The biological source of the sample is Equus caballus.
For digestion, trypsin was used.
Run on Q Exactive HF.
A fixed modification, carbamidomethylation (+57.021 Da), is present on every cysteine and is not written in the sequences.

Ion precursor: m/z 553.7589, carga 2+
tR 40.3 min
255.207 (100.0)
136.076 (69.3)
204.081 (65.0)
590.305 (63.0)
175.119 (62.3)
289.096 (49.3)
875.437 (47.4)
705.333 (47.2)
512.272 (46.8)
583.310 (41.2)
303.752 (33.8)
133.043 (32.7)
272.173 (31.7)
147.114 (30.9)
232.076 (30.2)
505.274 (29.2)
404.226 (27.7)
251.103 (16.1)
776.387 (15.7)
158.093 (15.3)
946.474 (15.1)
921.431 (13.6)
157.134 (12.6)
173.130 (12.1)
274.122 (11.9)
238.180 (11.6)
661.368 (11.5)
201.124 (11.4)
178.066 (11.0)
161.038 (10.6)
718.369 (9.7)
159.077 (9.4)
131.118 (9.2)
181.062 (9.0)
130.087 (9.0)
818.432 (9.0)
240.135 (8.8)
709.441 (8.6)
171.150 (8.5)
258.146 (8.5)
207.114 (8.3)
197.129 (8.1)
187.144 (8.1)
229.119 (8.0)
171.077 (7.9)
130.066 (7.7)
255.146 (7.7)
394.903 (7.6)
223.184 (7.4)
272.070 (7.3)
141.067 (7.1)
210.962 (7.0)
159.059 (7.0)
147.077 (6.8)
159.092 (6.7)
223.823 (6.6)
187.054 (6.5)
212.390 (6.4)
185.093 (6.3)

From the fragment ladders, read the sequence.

Precursor m/z 553.7589 at 2+ works out to 1105.503 Da neutral mass.

y series, C-terminal residue first, counted from water plus a proton (19.018):
y1 175.119: +156.101 = R
y ion 404.226: +229.107 = perhaps Q + T (order unknown)
y ion 590.305: +186.079 = W
y ion 705.333: +115.028 = D
y ion 875.437: +170.104 = perhaps A + V, or G + L/I (order unknown)
y ion 946.474: +71.037 = A
Intact peptide (MH+) less the final y ion: 160.04 = C(+57.02)

Reading from the N-terminal end, the b series starts at a proton (1.007):
b2 232.076: +231.069 = perhaps A + C(+57.02) (order unknown)
b3 289.096: +57.020 = G

From b 289.096, y 705.333 and the neutral mass: 113.09 = L/I

Together the steps give CAGLDW[229.107 Da]R, with each open stretch written as its mass. L = Leu or Ile.

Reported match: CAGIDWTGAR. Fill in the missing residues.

TGA weighs 229.106, for the gap of 229.107.
Total: 1105.497 Da calculated, 1105.503 Da from the precursor.

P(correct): 0.99
Ions assigned: 175.119 [y1]; 404.226 [y4]; 590.305 [y5]; 705.333 [y6]; 875.437 [y8]; 946.474 [y9]; 232.076 [b2]; 289.096 [b3]; 158.093 [y1-NH3]; 133.043 [a1]; 204.081 [a2]; 159.092 [imm W]